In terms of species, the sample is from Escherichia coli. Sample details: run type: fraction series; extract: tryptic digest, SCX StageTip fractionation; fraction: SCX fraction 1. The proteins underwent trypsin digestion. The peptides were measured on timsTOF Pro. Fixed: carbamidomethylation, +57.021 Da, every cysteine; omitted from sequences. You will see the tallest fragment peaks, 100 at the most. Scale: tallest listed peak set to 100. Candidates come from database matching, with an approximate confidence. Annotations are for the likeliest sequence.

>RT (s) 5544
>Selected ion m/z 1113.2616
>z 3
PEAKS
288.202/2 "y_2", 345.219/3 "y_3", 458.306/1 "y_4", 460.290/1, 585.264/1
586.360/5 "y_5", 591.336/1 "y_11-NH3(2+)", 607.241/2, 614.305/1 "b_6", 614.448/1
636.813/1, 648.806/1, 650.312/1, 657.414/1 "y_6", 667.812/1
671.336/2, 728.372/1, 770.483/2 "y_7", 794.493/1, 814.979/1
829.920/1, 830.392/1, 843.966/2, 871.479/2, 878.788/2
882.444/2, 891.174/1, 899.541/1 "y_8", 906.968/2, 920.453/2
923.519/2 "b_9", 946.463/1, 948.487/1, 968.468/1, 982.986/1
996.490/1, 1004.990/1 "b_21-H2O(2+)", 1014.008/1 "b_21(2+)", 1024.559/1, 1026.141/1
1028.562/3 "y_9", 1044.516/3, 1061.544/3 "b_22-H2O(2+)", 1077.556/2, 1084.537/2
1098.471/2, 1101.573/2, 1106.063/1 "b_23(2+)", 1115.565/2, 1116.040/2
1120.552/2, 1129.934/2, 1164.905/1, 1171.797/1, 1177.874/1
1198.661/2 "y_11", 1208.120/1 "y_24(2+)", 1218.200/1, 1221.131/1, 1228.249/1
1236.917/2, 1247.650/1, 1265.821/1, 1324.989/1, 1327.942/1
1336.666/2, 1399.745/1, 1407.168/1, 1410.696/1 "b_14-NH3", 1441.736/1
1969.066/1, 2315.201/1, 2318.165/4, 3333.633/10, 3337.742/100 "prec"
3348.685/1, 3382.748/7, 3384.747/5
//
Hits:
1. AELDGKPVIVCSTGIGGPSTSIAVEELAQLGIR 0.90
Modified residues: only the fixed ones; Calculated mass: 3336.7599 Da; Intensity explained: 55%; Backbone bonds with an ion: 13 of 32; Source protein: Uridine phosphorylase (udp, P12758)